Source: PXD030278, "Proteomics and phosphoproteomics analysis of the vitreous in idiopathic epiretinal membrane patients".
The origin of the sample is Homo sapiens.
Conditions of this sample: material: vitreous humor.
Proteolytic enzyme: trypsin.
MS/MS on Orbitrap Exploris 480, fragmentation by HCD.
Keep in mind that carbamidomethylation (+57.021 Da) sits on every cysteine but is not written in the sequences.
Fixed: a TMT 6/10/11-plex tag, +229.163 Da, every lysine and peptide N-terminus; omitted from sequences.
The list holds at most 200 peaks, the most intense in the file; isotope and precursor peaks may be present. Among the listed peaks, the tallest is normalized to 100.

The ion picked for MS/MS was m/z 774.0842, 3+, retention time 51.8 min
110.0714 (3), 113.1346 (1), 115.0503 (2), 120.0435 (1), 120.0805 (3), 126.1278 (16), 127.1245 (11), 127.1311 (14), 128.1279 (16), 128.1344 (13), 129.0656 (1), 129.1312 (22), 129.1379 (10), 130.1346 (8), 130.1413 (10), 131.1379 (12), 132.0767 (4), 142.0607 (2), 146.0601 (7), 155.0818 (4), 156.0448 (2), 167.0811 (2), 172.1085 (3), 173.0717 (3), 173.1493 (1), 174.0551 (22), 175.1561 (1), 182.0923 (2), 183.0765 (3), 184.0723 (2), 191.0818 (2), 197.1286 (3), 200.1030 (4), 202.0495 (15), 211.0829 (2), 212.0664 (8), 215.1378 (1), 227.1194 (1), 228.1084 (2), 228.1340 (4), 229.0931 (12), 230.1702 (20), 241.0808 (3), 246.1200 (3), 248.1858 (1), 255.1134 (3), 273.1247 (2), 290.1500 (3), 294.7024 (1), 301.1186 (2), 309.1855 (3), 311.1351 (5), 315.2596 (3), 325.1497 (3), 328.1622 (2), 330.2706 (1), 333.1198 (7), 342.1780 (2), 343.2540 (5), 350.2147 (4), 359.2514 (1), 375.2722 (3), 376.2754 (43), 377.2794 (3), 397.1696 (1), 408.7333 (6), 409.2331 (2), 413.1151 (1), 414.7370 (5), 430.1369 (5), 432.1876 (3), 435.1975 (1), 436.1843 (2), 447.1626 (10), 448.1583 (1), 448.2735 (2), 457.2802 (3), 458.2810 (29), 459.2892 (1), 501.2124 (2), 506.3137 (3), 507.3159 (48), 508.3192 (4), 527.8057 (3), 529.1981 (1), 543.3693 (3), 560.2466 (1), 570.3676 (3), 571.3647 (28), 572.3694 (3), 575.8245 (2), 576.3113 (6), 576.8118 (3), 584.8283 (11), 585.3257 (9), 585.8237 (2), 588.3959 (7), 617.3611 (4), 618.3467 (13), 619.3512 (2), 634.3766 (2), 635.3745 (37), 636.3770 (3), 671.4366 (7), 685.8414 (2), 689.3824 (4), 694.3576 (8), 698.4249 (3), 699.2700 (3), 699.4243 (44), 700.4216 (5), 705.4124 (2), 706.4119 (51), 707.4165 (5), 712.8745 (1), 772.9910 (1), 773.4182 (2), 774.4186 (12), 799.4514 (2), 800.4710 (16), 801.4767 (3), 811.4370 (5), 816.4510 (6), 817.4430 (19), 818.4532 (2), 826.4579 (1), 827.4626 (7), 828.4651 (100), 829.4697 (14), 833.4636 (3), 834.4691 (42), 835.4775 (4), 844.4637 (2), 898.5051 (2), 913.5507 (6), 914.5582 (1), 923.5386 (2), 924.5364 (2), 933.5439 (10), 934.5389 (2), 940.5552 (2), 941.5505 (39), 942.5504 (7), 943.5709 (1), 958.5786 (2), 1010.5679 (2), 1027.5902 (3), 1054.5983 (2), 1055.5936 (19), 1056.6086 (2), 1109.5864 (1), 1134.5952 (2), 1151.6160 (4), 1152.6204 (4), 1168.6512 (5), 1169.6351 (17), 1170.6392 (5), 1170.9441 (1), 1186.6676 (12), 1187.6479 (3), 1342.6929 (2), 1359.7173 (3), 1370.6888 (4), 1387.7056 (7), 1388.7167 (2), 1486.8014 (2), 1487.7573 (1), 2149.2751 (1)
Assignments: y1+ +K at 376.2754; y2+ +M at 507.3159; y3+ +Q at 635.3745; y4+ +A at 706.4119; y5+ +Q at 834.4691; y6+ +V at 933.5439; y7+ +W[Dioxidation] at 1151.6160; y7++ at 576.3113; b1+ +L at 343.2540; b2+ +D at 458.2810; b3+ +L at 571.3647; b4+ +Q at 699.4243; b5+ +E at 828.4651; b6+ +I at 941.5505; b7+ +N at 1055.5936; b8+ +N at 1169.6351; b9+ +W[Dioxidation] at 1387.7056; y1-NH3+ at 359.2514; y3-H2O+ at 617.3611; y3-NH3+ at 618.3467; y4-NH3+ at 689.3824; y5-NH3+ at 817.4430; b5-NH3+ at 811.4370; b6-H2O+ at 923.5386; b9-NH3+ at 1370.6888; a1+ at 315.2596; a3+ at 543.3693; a5+ at 800.4710; a6+ at 913.5507; a9+ at 1359.7173; int(QA-CO) at 172.1085; int(QA) at 200.1030; int(IN) at 228.1340; int(NN) at 229.0931; int(QAQ) at 328.1622; int(NW[Dioxidation]) at 333.1198; int(INN) at 342.1780; int(NW[Dioxidation]V) at 432.1876; int(NNW[Dioxidation]) at 447.1626; int(INNW[Dioxidation]) at 560.2466; whole tag at 230.1702; tag reporter at 126.1278; tag reporter at 127.1245; tag reporter at 127.1311; tag reporter at 128.1279; tag reporter at 128.1344; tag reporter at 129.1312; tag reporter at 129.1379; tag reporter at 130.1346; tag reporter at 130.1413; tag reporter at 131.1379; y1+ 13C at 377.2794; y2+ 13C at 508.3192; b3+ 13C at 572.3694; y7++ 13C at 576.8118; y3-NH3+ 13C at 619.3512; y3+ 13C at 636.3770; b4+ 13C at 700.4216; y4+ 13C at 707.4165; a5+ 13C at 801.4767; y5-NH3+ 13C at 818.4532; b5+ 13C at 829.4697; y5+ 13C at 835.4775; a6+ 13C at 914.5582; b6-H2O+ 13C at 924.5364; y6+ 13C at 934.5389; b6+ 13C at 942.5504; y7+ 13C at 1152.6204; b8+ 13C at 1170.6392; b9+ 13C at 1388.7167
Shortlist:
1. LDLQEINNW[Dioxidation]VQAQMK [strong, 90%]
Modified residues: dioxidation on W9 | Elemental formula: C96[13C]8H168N24[15N]2O31S | Monoisotopic mass: 2319.2299 Da | Mass error: +0.4 ppm | Protein match: Pigment epithelium-derived factor (SERPINF1, P36955) | Species: Homo sapiens | Order not fixed by the main ion series: none